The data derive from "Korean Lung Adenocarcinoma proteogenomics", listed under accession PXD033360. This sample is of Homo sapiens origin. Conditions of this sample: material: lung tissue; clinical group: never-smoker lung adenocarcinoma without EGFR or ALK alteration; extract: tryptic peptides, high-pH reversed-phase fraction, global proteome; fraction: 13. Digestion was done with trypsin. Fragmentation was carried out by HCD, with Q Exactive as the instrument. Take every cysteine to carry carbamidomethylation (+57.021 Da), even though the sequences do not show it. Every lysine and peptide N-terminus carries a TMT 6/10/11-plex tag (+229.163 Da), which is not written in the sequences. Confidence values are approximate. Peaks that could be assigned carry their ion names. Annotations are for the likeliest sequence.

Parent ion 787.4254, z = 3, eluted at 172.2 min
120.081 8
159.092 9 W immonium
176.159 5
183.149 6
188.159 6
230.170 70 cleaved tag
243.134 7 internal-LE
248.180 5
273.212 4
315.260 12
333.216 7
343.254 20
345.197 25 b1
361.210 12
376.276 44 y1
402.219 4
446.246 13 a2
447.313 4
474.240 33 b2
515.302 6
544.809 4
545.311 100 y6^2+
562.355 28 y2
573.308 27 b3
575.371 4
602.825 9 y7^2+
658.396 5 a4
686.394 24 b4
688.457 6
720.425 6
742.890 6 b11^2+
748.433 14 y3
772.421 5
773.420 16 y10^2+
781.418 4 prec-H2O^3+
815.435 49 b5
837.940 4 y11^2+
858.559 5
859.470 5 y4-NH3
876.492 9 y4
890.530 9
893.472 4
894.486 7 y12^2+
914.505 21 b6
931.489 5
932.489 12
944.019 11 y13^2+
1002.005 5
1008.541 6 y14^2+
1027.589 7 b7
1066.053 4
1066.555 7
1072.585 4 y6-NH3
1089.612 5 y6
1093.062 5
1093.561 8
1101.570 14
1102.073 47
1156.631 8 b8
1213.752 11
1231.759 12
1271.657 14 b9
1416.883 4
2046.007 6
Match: DEVLEVLEDGRQWWK, 99%
Formula: C102[13C]8H168N24[15N]2O31
Theoretical neutral mass: 2359.2578 Da
Error: -1.4 ppm
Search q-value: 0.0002
Species: Homo sapiens
Observed mass: 2359.254 Da
Residues whose order the peaks leave open: G10-R11